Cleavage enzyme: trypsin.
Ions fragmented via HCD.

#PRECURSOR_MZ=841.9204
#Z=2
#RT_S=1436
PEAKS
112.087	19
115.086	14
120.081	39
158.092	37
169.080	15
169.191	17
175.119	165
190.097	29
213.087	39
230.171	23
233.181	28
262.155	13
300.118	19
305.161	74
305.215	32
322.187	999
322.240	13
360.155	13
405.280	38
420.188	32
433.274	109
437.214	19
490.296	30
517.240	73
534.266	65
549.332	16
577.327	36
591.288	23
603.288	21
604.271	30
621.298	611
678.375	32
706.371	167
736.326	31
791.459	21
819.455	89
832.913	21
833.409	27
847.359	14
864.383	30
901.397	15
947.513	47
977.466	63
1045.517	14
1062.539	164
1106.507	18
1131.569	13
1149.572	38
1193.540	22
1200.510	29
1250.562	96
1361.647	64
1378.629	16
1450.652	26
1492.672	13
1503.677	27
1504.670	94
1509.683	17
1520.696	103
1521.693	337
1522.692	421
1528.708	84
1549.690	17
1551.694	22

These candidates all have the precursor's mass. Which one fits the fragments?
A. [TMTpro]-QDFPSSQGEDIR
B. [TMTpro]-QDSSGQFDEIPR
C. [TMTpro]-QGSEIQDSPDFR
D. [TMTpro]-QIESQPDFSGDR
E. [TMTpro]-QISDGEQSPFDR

C fits best.

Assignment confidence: 99%
Assigned peaks:
- 175.119: y1+
- 322.187: y2+
- 437.214: y3+
- 534.266: y4+
- 621.298: y5+
- 736.326: y6+
- 864.383: y7+
- 977.466: y8+
- 1106.507: y9+
- 1193.540: y10+
- 1250.562: y11+
- 433.274: b1+
- 490.296: b2+
- 577.327: b3+
- 706.371: b4+
- 819.455: b5+
- 947.513: b6+
- 1062.539: b7+
- 1149.572: b8+
- 1361.647: b10+
- 158.092: y1-NH3+
- 305.161: y2-NH3+
- 420.188: y3-NH3+
- 517.240: y4-NH3+
- 603.288: y5-H2O+
- 604.271: y5-NH3+
- 360.155: y6-NH3++
- 847.359: y7-NH3+
- 1045.517: b7-NH3+
- 1131.569: b8-H2O+
- 405.280: a1+
- 549.332: a3+
- 678.375: a4+
- 791.459: a5+
- 832.913: precursor-H2O++
- 833.409: precursor-NH3++
- 213.087: int. PD
- 300.118: int. DSP
- 112.087: imm R-NH3
- 120.081: imm F
- 305.215: whole tag